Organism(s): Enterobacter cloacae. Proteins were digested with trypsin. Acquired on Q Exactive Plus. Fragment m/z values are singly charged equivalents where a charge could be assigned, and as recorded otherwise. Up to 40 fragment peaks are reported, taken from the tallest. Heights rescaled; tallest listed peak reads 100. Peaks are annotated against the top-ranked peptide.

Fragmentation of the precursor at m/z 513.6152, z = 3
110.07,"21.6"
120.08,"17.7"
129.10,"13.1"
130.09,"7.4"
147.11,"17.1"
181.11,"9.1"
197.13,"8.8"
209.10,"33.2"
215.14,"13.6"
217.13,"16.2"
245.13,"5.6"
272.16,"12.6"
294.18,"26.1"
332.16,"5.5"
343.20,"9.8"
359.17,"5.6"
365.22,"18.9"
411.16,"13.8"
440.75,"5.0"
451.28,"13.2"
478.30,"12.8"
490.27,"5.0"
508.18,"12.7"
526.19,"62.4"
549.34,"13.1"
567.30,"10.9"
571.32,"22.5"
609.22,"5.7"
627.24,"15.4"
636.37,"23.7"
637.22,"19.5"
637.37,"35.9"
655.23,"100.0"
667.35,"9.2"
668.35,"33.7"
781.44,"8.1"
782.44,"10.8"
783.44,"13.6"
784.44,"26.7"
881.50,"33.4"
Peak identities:
147.11  y1
571.32  y6
359.17  b3
129.10  y1-18
130.09  y1-17
Ranked matches:
1. AWTIPVGATAPQAAGK [0.60]
Measured neutral mass: 1537.824 Da